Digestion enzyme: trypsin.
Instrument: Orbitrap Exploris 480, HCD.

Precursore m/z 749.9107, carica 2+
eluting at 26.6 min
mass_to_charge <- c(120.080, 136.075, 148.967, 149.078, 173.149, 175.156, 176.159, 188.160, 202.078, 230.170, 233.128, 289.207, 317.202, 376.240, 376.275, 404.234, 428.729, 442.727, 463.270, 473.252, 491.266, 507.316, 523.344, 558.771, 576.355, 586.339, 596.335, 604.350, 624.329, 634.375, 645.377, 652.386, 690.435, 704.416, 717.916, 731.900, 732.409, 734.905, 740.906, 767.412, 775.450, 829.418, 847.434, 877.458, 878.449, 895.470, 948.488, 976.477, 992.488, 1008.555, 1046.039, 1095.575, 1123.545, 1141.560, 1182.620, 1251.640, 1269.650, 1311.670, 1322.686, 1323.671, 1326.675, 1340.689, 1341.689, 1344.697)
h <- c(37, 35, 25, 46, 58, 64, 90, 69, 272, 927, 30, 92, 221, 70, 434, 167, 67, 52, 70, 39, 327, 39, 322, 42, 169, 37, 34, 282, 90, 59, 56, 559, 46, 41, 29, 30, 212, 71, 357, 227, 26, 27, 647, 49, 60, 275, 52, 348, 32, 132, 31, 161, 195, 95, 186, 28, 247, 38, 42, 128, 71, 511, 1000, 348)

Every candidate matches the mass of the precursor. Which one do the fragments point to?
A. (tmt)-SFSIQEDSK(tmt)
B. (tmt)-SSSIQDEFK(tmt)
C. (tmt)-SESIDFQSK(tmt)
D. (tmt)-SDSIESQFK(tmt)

Option B.

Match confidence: 99%
Peaks accounted for: 120.080 [imm. F], 230.170 [intact tag], 289.207 [a1], 317.202 [b1], 376.240 [a2], 376.275 [y1], 404.234 [b2], 463.270 [a3], 473.252 [b3-18], 491.266 [b3], 523.344 [y2], 576.355 [a4], 586.339 [b4-18], 604.350 [b4], 634.375 [y3-18], 652.386 [y3], 704.416 [a5], 732.409 [b5], 740.906 [parent-18^2], 767.412 [y4], 829.418 [b6-18], 847.434 [b6], 877.458 [y5-18], 878.449 [y5-17], 895.470 [y5], 948.488 [a7], 976.477 [b7], 1008.555 [y6], 1123.545 [b8], 1182.620 [y8]